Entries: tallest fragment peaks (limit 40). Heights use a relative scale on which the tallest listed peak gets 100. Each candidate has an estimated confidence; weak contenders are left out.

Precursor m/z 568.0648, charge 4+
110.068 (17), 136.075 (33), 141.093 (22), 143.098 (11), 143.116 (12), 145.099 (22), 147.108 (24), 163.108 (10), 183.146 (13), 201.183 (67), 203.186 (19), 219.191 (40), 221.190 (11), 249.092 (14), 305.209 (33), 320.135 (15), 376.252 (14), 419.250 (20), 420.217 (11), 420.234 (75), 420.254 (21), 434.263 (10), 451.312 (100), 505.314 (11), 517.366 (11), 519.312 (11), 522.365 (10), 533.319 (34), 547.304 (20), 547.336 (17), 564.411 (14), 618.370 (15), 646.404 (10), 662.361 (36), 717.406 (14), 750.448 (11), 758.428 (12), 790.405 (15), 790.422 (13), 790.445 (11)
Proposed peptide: [iTRAQ8plex]-DLEQVGIANQTTMLK[iTRAQ8plex] - highly likely, 90%
Modifications: an iTRAQ 8-plex tag on the N-terminus and an iTRAQ 8-plex tag on K15; Precursor mass error: -13.6 ppm; Explained intensity: 35%; Bond coverage: 6 of 14; Source protein: 4-hydroxy-3-methylbut-2-enyl diphosphate reductase (Ahy_B03g068148, A0A445A8U5); Residues: 299-313; Protein's organism: Arachis hypogaea; Measured neutral mass: 2268.230 Da
Annotation: 451.312 = y1; 564.411 = y2; 420.234 = b1; 533.319 = b2; 662.361 = b3; 790.422 = b4; 305.209 = whole tag

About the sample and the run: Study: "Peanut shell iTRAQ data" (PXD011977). The sample was prepared from Arachis hypogaea. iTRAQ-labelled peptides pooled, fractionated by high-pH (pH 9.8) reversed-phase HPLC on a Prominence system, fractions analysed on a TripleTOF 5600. Experimental condition: run type: fraction series; material: shell; extract: high-pH reversed-phase peptide fraction; itraq channels: mixed treatment conditions. Enzyme used for proteolysis: trypsin. The mass spectrometer was TripleTOF 5600.